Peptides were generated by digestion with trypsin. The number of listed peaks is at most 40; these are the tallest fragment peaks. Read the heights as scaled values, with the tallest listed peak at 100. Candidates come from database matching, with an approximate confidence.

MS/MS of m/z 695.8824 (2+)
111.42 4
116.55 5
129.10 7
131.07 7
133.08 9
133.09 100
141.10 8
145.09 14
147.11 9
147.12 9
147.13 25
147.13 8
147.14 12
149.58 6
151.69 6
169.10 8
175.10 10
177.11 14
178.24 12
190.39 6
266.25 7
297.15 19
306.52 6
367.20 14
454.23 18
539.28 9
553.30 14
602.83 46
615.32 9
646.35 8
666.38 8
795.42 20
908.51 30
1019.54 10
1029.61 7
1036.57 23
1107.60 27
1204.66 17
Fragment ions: 129.10 [y1-H2O] | 147.12 [y1] | 169.10 [b2-H2O] | 297.15 [int. PAQ] | 367.20 [y3] | 454.23 [y4] | 539.28 [int. PAQLE] | 553.30 [y5] | 602.83 [y11^2] | 646.35 [y12^2] | 666.38 [y6] | 795.42 [y7] | 908.51 [y8] | 1019.54 [y9-NH3] | 1036.57 [y9] | 1107.60 [y10] | 1204.66 [y11]
Top candidate: VSPAQLELVSYGK [high, 99%]
Molecular formula: C63H103N15O20; Precursor mass error: -0.1 ppm; Matched intensity: 50%; Cleavages seen: 11 of 12; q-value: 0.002; Precursor neutral mass: 1389.750 Da; Cleavage: one end was not made by the enzyme; Order taken from the database: Y11-G12